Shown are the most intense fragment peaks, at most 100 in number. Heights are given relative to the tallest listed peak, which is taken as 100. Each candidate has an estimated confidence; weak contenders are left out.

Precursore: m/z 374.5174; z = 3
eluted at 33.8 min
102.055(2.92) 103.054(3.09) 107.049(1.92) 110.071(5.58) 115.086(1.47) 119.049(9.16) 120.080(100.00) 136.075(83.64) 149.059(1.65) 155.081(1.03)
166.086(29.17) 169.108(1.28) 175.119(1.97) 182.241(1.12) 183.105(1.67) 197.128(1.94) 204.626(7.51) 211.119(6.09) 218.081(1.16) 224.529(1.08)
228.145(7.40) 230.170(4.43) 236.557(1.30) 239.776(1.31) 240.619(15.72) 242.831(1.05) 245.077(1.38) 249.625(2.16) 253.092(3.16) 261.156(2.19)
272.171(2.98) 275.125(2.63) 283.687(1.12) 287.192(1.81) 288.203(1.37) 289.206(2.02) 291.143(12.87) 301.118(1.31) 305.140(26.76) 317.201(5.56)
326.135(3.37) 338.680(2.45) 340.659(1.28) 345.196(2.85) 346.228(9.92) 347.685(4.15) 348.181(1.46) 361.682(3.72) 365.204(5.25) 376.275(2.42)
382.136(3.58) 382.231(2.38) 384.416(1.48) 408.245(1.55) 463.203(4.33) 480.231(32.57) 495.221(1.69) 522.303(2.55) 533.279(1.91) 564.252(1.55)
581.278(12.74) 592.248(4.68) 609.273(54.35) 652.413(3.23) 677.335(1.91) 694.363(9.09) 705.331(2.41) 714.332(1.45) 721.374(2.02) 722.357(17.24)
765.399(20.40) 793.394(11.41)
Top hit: ARHDELAYF
Conf.: almost certain, 99%
Calculated monoisotopic mass: 1120.5302 Da
Matched intensity: 79%
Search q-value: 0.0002
Protein: Cystatin domain-containing protein (A0ABI7ZNN2)
Residues: 95-103
Organism: Felis catus
Precursor neutral mass: 1120.530 Da
Order not shown by the fragments: A1-R2
Matched peaks:
- y1+, 166.09
- b2+, 228.15
- b3+, 365.20
- b3++, 183.11
- b4+, 480.23
- b4++, 240.62
- b5+, 609.27
- b5++, 305.14
- b6+, 722.36
- b6++, 361.68
- b7+, 793.39
- b2-NH3+, 211.12
- b3-NH3+, 348.18
- b4-NH3+, 463.20
- b5-NH3+, 592.25
- b6-NH3+, 705.33
- a5+, 581.28
- a6+, 694.36
- a7+, 765.40
- internal DE, 245.08
- internal HD, 253.09
- internal HDE, 382.14
- internal HDEL, 495.22
- imm(E), 102.06
- imm(H), 110.07
- imm(F), 120.08
- imm(Y), 136.08

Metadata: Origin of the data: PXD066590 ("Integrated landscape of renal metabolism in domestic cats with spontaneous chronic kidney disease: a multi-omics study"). The sample derives from Felis catus. The sample: material: kidney medulla. The proteins underwent trypsin digestion. Note that the instrument was Orbitrap Fusion Lumos.